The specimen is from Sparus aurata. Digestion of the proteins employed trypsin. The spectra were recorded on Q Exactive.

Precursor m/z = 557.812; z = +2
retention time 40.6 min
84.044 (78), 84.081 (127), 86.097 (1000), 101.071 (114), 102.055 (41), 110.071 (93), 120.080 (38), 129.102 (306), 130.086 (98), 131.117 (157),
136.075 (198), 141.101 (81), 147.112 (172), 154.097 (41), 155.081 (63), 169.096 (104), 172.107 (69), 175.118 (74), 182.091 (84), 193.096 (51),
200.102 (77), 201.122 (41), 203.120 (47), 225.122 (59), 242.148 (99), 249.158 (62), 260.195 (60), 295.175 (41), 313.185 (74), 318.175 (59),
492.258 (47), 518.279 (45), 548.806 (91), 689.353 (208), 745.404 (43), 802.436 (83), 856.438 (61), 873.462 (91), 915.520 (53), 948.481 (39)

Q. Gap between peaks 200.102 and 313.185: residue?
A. Between the peaks lies a gap of 113.083, matching leucine or isoleucine (L/I), for which the residue mass is 113.084.

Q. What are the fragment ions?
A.
y1 +K	147.112
y3 +GN	318.175
y7	689.353
y8 +I	802.436
y9 +L	915.520
b2 +QA	200.102
b3 +L	313.185
y1-H2O	129.102
y1-NH3	130.086
b2-H2O	182.091
b3-H2O	295.175
a1	101.071
a2	172.107
parent-H2O(2+)	548.806
int. IS	201.122
imm. Q-NH3	84.044
imm. K-NH3	84.081
imm. L/I	86.097

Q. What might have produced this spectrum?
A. QALISNGLGNK
Certainty: near certain

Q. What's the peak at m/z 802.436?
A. The peak at m/z 802.436 is the ion y8, which here means the last 8 residues (ISNGLGNK), charge 1+.

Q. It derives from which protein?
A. Delta-aminolevulinic acid dehydratase (ALAD, A0A671XVW2), residues 197 to 207.

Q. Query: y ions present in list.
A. y1, y3, y7, y8 and y9.

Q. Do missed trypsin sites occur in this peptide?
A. No.